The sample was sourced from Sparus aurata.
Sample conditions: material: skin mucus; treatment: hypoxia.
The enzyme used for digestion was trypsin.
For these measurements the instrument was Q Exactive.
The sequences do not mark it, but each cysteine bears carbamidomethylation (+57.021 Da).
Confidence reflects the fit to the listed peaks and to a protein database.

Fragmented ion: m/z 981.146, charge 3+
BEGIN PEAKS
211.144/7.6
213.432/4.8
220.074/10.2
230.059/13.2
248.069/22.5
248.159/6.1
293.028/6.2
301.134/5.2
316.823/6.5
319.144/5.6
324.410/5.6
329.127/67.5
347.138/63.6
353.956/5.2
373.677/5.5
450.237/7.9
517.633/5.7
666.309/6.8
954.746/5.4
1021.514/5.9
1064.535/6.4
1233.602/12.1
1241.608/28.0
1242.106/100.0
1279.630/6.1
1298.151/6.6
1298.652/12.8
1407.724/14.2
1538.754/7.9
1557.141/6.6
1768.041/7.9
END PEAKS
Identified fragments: 211.144: internal LP; 220.074: a2; 230.059: b2-H2O; 248.069: b2; 248.159: y2; 319.144: a3; 329.127: b3-H2O; 347.138: b3; 450.237: y4; 666.309: y6; 1064.535: y9; 1241.608: y21²⁺; 1298.151: y22²⁺; 1298.652: y22²⁺ 13C; 1407.724: y12; 1538.754: y13
Rank 1: CSVLPLSQNQEFMPFVRELSEAMTK (90%)
Modified residues: only the fixed ones
Organism: Sparus aurata
Observed mass: 2940.416 Da